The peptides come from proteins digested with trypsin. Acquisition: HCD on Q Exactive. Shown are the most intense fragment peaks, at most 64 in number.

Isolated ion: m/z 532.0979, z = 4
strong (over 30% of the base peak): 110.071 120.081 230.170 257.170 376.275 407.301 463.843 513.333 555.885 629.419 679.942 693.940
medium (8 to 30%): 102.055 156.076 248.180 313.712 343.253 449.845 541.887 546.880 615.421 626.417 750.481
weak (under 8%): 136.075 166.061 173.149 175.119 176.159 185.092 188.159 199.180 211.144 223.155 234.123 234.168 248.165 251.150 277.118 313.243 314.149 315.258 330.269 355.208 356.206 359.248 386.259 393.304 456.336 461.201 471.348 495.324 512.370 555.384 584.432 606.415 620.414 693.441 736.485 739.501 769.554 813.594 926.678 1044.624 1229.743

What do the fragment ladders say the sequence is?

Converting the precursor at m/z 532.0979 (4+) to neutral mass gives 2124.362 Da.

Reading from the C-terminal end, the y series starts at water plus a proton (19.018):
y1 376.275: +357.257 = K(+229.16)
y2 513.333: +137.058 = H
y3 626.417: +113.084 = L/I
y4 739.501: +113.084 = L/I
What is left from the last y ion to MH+: 1385.87 = a gap (residues unknown)

b ladder, read from the N-terminal end, beginning with a proton (1.007):
b1 343.253: +342.246 = L/I with the terminal +229.16
b2 456.336: +113.083 = L/I
b3 813.594: +357.258 = K(+229.16)
b4 926.678: +113.084 = L/I

From b 926.678, y 739.501 and the neutral mass: 460.20 = a gap (residues unknown)

Sequence with mass gaps: (+229.16)-LLK(+229.16)L[460.20]LLHK(+229.16). L = Leu or Ile.

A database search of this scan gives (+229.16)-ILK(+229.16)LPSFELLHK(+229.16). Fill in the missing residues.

The gap of 460.20 is PSFE, calculated 460.196.
Peptide mass: 2124.364 Da (calculated).

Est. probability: 0.99
Explained peaks:
376.28,y1
513.33,y2
257.17,y2(2+)
626.42,y3
313.71,y3(2+)
739.50,y4
343.25,b1
456.34,b2
813.59,b3
407.30,b3(2+)
926.68,b4
463.84,b4(2+)
512.37,b5(2+)
555.89,b6(2+)
629.42,b7(2+)
693.94,b8(2+)
750.48,b9(2+)
359.25,y1-17
495.32,y2-18
546.88,b6-18(2+)
620.41,b7-18(2+)
315.26,a1
185.09,internal PS
211.14,internal LP
223.16,internal LH-28
251.15,internal LH
277.12,internal FE
461.20,internal PSFE
471.35,internal LK(+229.16)
584.43,internal LK(+229.16)L
102.06,imm E
110.07,imm H
120.08,imm F
230.17,whole tag